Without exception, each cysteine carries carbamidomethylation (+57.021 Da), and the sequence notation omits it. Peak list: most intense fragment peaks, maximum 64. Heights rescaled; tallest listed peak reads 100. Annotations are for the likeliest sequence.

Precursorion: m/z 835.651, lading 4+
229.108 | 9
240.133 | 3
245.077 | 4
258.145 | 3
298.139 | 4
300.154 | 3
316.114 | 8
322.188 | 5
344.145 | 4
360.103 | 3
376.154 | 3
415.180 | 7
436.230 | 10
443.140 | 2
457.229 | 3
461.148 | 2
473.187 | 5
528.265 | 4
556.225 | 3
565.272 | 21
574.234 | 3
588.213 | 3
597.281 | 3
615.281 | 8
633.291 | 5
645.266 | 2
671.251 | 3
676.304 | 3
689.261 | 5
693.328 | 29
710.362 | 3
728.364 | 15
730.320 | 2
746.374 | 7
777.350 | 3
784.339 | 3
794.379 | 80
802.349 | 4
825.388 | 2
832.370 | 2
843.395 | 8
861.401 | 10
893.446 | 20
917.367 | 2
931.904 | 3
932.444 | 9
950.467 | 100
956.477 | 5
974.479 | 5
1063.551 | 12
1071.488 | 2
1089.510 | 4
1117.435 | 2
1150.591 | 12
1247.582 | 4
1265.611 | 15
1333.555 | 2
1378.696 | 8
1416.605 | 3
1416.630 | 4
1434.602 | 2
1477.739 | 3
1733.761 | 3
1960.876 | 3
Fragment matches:
322.188: y2
436.230: y3
565.272: y4
693.328: y5
794.379: y6
893.446: y7
950.467: y8
1063.551: y9
1150.591: y10
1265.611: y11
1378.696: y12
258.145: b2
633.291: b5
746.374: b6
861.401: b7
974.479: b8
1089.510: b9
1733.761: b15
931.904: b16++
676.304: y5-NH3
777.350: y6-NH3
240.133: b2-H2O
615.281: b5-H2O
728.364: b6-H2O
843.395: b7-H2O
956.477: b8-H2O
1416.630: b12-H2O
245.077: internal-DE
300.154: internal-IDA
316.114: internal-DAE
344.145: internal-DLD
360.103: internal-DED
376.154: internal-M(+15.99)DL
415.180: internal-DAEV
457.229: internal-DLID
461.148: internal-DEDT
473.187: internal-DLDE
Rank 1: EKM(+15.99)DLIDLDEDTIDAEVLDSLGVTQENFR
Confidence in the match: confident
Modified residues: oxidation on M3
Calculated monoisotopic mass: 3338.5712 Da
Backbone bonds with an ion: 19 of 28
Source protein: CDC48 protein (SMACR_00109, A0A8S8ZNS3)
Position in protein: 445-473
Residues the ladder does not order: E1-K2, M3-L5, E10-A15, F28-R29

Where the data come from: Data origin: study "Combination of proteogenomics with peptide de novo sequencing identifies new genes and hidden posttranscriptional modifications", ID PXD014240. In terms of species, the sample is from Sordaria macrospora. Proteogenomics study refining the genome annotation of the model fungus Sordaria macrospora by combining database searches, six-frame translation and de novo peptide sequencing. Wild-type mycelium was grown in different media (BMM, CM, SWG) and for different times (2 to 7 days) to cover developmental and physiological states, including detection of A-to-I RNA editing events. The sample: strain: R19027 (wild type); genotype: wild type; genome: PRJNA391581; material: mycelium; time: 7 days; medium: BMM liquid medium; method: trypsin digestion, pH 8. Protein cleavage by trypsin.